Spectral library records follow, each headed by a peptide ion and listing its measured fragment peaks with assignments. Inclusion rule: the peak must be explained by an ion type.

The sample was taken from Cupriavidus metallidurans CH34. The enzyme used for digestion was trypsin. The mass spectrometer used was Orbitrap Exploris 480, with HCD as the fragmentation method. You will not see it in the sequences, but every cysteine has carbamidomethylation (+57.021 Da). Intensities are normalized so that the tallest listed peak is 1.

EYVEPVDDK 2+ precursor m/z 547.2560
[129.102, 0.74] (y1-H2O+);
[130.086, 0.09] (y1-NH3+);
[136.076, 0.30] (Y immonium);
[147.113, 0.19] (y1+);
[169.133, 0.11] (int. PV-CO);
[187.109, 0.01] (int. VD-CO);
[197.129, 0.09] (int. PV);
[199.108, 0.02] (int. EP-CO);
[201.123, 0.12] (int. VE-CO);
[209.092, 0.17] (int. EP-H2O);
[215.102, 0.02] (int. VD);
[227.101, 0.03] (int. EP);
[229.118, 0.15] (int. VE);
[244.130, 0.08] (y2-H2O+);
[262.139, 0.34] (y2+);
[265.118, 0.65] (a2+);
[275.103, 0.11] (b2-H2O+);
[287.147, 0.06] (y5++);
[293.113, 0.23] (b2+);
[312.155, 0.19] (int. PVD);
[326.171, 0.07] (int. VEP);
[359.158, 0.04] (y3-H2O+);
[360.143, 0.03] (y3-NH3+);
[374.171, 0.10] (b3-H2O+);
[377.166, 0.43] (y3+);
[392.181, 0.03] (b3+);
[427.182, 0.20] (int. PVDD);
[476.233, 0.10] (y4+);
[555.278, 0.06] (y5-H2O+);
[573.288, 1.00] (y5+);
[684.319, 0.30] (y6-H2O+);
[702.328, 0.19] (y6+);
[801.399, 0.15] (y7+)
Estimated confidence: 99%

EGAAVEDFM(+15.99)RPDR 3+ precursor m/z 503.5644
[158.092, 0.05] (y1-NH3+);
[159.076, 0.07] (a2+);
[169.061, 0.24] (b2-H2O+);
[175.119, 0.75] (y1+);
[187.071, 0.21] (b2+);
[240.098, 0.18] (b3-H2O+);
[258.109, 0.06] (b3+);
[311.134, 0.31] (b4-H2O+);
[387.205, 0.74] (y6-CH4SO++);
[410.200, 0.04] (b5-H2O+);
[419.205, 0.25] (y6++);
[444.719, 0.27] (y7-CH4SO++);
[476.720, 0.14] (y7++);
[509.241, 1.00] (y8-CH4SO++);
[526.274, 0.06] (y4-NH3+);
[532.232, 0.13] (y8-H2O++);
[541.239, 0.59] (y8++);
[558.774, 0.78] (y9-CH4SO++);
[581.771, 0.06] (y9-H2O++);
[590.775, 0.34] (y9++);
[594.294, 0.40] (y10-CH4SO++);
[617.289, 0.04] (y10-H2O++);
[626.293, 0.18] (y10++);
[629.810, 0.14] (y11-CH4SO++);
[661.811, 0.05] (y11++)
Estimated confidence: 99%

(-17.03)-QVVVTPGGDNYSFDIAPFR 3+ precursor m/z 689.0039
[155.082, 0.17] (int. PG);
[169.097, 0.25] (int. AP);
[171.113, 0.33] (int. TP-CO);
[171.150, 0.18] (int. VV-CO);
[173.128, 0.30] (int. VT-CO);
[175.119, 0.52] (y1+);
[183.114, 0.18] (a2+);
[199.108, 0.16] (int. TP);
[199.145, 0.12] (int. VV);
[201.123, 1.00] (int. VT);
[211.107, 0.19] (b2+);
[212.103, 0.21] (int. PGG);
[217.135, 0.13] (int. PF-CO);
[245.127, 0.14] (int. PF);
[282.182, 0.35] (a3+);
[300.192, 0.20] (int. VVT);
[310.177, 0.55] (b3+);
[327.130, 0.46] (int. PGGD);
[402.214, 0.32] (y3-NH3+);
[409.245, 0.33] (b4+);
[419.239, 0.76] (y3+);
[441.169, 0.28] (int. PGGDN);
[490.276, 0.76] (y4+);
[510.291, 0.49] (b5+);
[603.364, 0.93] (y5+);
[718.393, 0.68] (y6+);
[778.356, 0.18] (y14++);
[865.454, 0.54] (y7+);
[952.485, 0.69] (y8+);
[1115.554, 0.23] (y9+);
[1229.583, 0.24] (y10+);
[1401.649, 0.15] (y12+);
[1458.651, 0.26] (y13+)
Estimated confidence: 99%

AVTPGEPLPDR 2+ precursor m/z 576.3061
[143.118, 0.49] (a2+);
[171.113, 0.74] (b2+);
[175.119, 0.79] (y1+);
[284.123, 0.21] (int. PGE);
[387.199, 0.27] (y3+);
[440.731, 0.29] (y8++);
[597.334, 1.00] (y5+);
[783.400, 0.46] (y7+);
[880.448, 0.73] (y8+)
Estimated confidence: 99%